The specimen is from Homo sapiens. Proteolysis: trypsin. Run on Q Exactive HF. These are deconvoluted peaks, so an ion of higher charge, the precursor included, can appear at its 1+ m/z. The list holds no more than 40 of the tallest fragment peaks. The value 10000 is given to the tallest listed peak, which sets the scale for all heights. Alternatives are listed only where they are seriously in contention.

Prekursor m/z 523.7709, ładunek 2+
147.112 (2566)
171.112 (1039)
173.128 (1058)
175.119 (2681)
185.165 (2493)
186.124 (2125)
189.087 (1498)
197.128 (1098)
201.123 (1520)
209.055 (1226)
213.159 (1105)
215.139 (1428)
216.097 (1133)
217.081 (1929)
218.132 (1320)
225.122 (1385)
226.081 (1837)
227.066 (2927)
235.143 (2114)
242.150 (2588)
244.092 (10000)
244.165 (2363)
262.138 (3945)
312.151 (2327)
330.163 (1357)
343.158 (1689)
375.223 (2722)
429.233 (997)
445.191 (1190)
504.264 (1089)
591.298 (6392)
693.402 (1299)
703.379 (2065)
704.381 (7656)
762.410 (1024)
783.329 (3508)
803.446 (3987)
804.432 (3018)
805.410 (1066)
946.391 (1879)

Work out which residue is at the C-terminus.
Lysine, i.e. K.

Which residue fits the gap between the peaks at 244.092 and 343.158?
Delta = 99.066; match: valine (V) (residue mass 99.068).

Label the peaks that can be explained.
y1 (147.112), y2 (262.138), y3 (375.223), y4 (504.264), y5 (591.298), y6 (704.381), y7 (803.446), b2 (244.092), b3 (343.158), b2-H2O (226.081), b2-NH3 (227.066), a2 (216.097), int IS-CO (173.128), int VI-CO (185.165), int SE-CO (189.087), int IS (201.123), int VI (213.159), int SE (217.081), int ISE (330.163), int VISE (429.233), int SELD (445.191)

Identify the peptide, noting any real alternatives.
DQVISELDK
Match probability: 99%

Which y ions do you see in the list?
y1, y2, y3, y4, y5, y6 and y7.

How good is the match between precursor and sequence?
The m/z calculates to 523.7719, so the error is -1.8 ppm.